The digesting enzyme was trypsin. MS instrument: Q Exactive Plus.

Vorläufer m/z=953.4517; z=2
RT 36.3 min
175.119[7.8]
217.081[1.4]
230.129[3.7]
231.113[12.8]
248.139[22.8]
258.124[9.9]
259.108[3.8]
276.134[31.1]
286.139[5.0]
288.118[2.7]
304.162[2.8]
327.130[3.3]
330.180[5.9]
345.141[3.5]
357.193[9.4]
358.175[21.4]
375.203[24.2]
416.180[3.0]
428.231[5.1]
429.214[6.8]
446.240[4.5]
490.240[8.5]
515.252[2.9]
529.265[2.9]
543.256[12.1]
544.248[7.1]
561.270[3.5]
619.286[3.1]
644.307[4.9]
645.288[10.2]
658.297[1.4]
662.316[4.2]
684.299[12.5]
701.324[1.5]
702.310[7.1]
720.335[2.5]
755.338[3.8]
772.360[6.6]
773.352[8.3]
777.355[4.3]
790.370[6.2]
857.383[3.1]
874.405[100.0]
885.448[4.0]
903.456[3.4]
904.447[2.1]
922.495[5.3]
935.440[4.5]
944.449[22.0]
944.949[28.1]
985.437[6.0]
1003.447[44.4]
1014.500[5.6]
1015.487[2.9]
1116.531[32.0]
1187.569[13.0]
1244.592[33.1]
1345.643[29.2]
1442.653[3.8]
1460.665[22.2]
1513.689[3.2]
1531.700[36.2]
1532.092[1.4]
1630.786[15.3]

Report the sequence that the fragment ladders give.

The precursor is at m/z 953.4517, its charge is 2+, and its neutral mass is 1904.889 Da.

y series from the C-terminal end, starting value H2O + H+ (19.018):
y1 175.119: +156.101 = R
y2 304.162: +129.043 = E
y3 490.240: +186.078 = W
y4 619.286: +129.046 = E
y5 720.335: +101.049 = T
y6 777.355: +57.020 = G
y7 874.405: +97.050 = P
y8 1003.447: +129.042 = E
y9 1116.531: +113.084 = L/I
y10 1187.569: +71.038 = A
y11 1244.592: +57.023 = G
y12 1345.643: +101.051 = T
y13 1460.665: +115.022 = D
y14 1531.700: +71.035 = A
y15 1630.786: +99.086 = V
Remaining mass between the last y ion and MH+: 275.11 = a gap that fits F + Q, or M(+15.99) + Q (order open)

b-ion ladder, read starting at the N-terminus, from a single proton (1.007):
b2 276.134: +275.127 = a gap that fits F + Q, or K + M(+15.99) (order open)
b3 375.203: +99.069 = V
b4 446.240: +71.037 = A
b5 561.270: +115.030 = D
b6 662.316: +101.046 = T
b(n) 790.370: +128.054 = a gap that fits Q, or A + G (order open)
b(n) 903.456: +113.086 = L/I

Reading, N- to C-terminus: [275.127]VADTGALEPGTEWER (unresolved stretches are given as masses). Read L as L or I.

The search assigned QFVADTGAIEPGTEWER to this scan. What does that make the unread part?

QF weighs 275.127, for the gap of 275.127.
Peptide mass: 1904.890 Da (calculated).

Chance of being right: 99%
Fragment annotation: 175.119 y1, 217.081 internal DT, 248.139 a2, 258.124 b2-H2O, 259.108 b2-NH3, 276.134 b2, 286.139 internal VAD, 288.118 internal ADT, 304.162 y2, 345.141 internal ADTG, 357.193 b3-H2O, 358.175 b3-NH3, 375.203 b3, 428.231 b4-H2O, 429.214 b4-NH3, 446.240 b4, 490.240 y3, 543.256 b5-H2O, 561.270 b5, 619.286 y4, 644.307 b6-H2O, 645.288 b6-NH3, 662.316 b6, 701.324 b7-H2O, 702.310 b7-NH3, 720.335 y5, 772.360 b8-H2O, 773.352 b8-NH3, 777.355 y6, 790.370 b8, 857.383 y7-NH3, 874.405 y7, 885.448 b9-H2O, 903.456 b9, 944.449 precursor-H2O++, 944.949 precursor-NH3++, 985.437 y8-H2O, 1003.447 y8, 1116.531 y9, 1187.569 y10, 1244.592 y11, 1345.643 y12, 1442.653 y13-H2O, 1460.665 y13, 1513.689 y14-H2O, 1531.700 y14, 1630.786 y15